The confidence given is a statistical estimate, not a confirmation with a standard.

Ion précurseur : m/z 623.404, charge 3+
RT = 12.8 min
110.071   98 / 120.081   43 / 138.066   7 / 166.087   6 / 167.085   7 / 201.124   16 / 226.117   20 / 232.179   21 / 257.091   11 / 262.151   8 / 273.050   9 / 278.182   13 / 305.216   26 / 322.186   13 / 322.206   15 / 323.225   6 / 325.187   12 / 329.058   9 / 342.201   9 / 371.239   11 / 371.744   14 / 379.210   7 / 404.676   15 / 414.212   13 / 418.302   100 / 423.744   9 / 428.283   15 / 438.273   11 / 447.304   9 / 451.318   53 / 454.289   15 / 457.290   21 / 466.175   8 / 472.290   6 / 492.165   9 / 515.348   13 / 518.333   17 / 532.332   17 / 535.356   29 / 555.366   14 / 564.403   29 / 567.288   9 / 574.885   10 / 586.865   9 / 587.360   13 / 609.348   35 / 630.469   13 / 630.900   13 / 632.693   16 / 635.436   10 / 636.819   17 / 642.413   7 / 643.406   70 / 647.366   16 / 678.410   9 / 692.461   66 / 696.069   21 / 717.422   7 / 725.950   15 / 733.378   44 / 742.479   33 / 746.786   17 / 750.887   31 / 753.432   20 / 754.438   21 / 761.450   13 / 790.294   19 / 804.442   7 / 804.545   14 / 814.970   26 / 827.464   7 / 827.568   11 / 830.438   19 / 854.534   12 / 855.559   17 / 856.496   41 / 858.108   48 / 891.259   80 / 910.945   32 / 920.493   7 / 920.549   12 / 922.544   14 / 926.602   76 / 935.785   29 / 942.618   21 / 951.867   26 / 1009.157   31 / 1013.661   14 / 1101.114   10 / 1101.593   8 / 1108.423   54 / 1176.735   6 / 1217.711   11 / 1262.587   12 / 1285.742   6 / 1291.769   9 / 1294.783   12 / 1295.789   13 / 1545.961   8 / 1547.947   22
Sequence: (+304.21)-LPQVLAHLGALK(+304.21) 99%
Mods: a TMTpro tag on the N-terminus and a TMTpro tag on K12; Calculated mass: 1867.1904 Da; Matched intensity: 35%; Protein match: Queuosine 5'-phosphate N-glycosylase/hydrolase (QNG1, Q5T6V5); Measured neutral mass: 1867.190 Da
Interpreted peaks:
  110.07 Imm-H
  305.22 cleaved tag
  322.19 int LAH
  325.19 int PQV
  379.21 int AHLG
  418.30 b1
  438.27 int PQVL
  451.32 y1
  515.35 b2
  532.33 b7++
  564.40 y2
  635.44 y3
  643.41 b3
  692.46 y4
  725.95 y11++
  742.48 b4
  827.57 a5
  855.56 b5
  926.60 b6
  942.62 y6
  1013.66 y7
  1176.74 b8

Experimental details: The sample was taken from Homo sapiens. The sample: run type: fraction series; material: spinal cord tissue; extract: high-pH reversed-phase peptide fraction; fraction: 62. Enzyme: trypsin. The instrument was Orbitrap Astral, and the fragmentation method was HCD.